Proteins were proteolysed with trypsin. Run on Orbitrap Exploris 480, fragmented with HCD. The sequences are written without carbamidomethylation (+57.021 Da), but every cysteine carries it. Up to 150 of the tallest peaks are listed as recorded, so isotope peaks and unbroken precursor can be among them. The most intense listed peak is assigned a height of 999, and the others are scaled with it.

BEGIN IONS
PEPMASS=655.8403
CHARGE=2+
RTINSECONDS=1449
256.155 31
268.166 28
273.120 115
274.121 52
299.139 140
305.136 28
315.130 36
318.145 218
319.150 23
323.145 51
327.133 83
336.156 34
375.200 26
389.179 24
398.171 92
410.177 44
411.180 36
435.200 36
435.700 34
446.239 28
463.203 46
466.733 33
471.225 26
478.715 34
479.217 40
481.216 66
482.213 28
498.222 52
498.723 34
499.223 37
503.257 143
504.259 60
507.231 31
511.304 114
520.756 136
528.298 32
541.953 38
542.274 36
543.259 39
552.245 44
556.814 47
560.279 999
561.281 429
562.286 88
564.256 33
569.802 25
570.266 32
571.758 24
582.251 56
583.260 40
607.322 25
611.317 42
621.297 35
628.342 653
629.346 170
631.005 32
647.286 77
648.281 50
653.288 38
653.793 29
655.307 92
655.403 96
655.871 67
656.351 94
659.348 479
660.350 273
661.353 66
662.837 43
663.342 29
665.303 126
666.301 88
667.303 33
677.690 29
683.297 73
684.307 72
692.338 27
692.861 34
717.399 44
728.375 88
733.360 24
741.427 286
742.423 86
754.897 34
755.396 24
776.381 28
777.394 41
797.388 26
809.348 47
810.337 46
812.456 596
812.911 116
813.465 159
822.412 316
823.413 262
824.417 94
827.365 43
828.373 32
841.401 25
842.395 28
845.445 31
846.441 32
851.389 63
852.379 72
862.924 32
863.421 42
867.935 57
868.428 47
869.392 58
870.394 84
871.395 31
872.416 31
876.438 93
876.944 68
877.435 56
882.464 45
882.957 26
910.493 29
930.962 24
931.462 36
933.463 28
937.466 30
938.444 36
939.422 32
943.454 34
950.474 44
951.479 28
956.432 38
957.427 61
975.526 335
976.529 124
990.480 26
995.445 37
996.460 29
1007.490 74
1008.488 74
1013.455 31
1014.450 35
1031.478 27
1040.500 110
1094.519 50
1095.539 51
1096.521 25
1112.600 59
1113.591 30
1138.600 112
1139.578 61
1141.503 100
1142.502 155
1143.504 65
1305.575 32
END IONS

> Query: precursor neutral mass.
Neutral mass: 1309.666 Da; formula: (m/z − 1.00728) × 2.

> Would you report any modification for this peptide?
Nope.

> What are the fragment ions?
- 628.342: y5
- 741.427: y6
- 812.456: y7
- 975.526: y8
- 1138.600: y9
- 569.802: y9++
- 336.156: b3
- 611.317: y5-NH3
- 318.145: b3-H2O
- 552.245: b5-H2O
- 398.171: int. YYA
- 499.223: int. TYYA
- 319.150: b3-H2O isotope
- 629.346: y5 isotope
- 742.423: y6 isotope
- 813.465: y7 isotope
- 976.529: y8 isotope

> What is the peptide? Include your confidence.
ATYYALPNLER 99%
Probably co-isolated: NAHSATTWSGQYVGGAEAR, 3+, precursor 654.97. Ions: b3 323.145, y3 375.200, b4 410.177, y4 446.239, b5 481.216, y5 503.257, y6 560.279, y7 659.348, y8 822.412, b8 869.392, y9 950.474, y10 1007.490, y11 1094.519, b11 1141.503